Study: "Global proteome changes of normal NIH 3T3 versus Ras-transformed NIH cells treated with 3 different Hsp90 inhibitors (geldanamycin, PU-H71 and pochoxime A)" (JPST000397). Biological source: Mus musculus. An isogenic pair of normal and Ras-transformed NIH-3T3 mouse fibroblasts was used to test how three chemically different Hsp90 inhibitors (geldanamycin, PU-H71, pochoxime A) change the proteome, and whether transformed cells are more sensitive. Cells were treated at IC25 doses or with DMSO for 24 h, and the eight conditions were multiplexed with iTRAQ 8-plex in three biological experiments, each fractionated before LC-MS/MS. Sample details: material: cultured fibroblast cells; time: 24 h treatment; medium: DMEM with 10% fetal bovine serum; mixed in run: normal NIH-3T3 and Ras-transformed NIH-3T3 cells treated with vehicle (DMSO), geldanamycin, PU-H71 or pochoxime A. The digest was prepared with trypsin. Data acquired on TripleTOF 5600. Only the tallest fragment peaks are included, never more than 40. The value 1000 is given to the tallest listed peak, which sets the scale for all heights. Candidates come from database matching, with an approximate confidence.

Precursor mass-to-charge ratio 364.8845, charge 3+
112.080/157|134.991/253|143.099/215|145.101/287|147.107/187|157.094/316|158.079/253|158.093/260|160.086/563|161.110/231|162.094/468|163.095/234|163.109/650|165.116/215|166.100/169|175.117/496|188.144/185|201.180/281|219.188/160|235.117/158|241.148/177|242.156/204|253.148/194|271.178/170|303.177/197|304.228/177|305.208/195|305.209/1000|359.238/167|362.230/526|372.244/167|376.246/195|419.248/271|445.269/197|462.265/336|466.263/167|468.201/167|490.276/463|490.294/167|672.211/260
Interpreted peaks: 158.093 is y1-17, 175.117 is y1, 271.178 is y2-17, 305.209 is cleaved tag, 359.238 is y3, 419.248 is b1, 490.276 is y4, 490.294 is b2
Leading candidate: (+304.21)-NAIMAIR
ID confidence: high, 90%
Lower-ranked matches: (+304.21)-NALMAIR - very low, 5%
Mass alone cannot separate the I and L versions.
Precursor error: -10.2 ppm
Intensity explained: 27%
Stretches of unproven order: A5-I6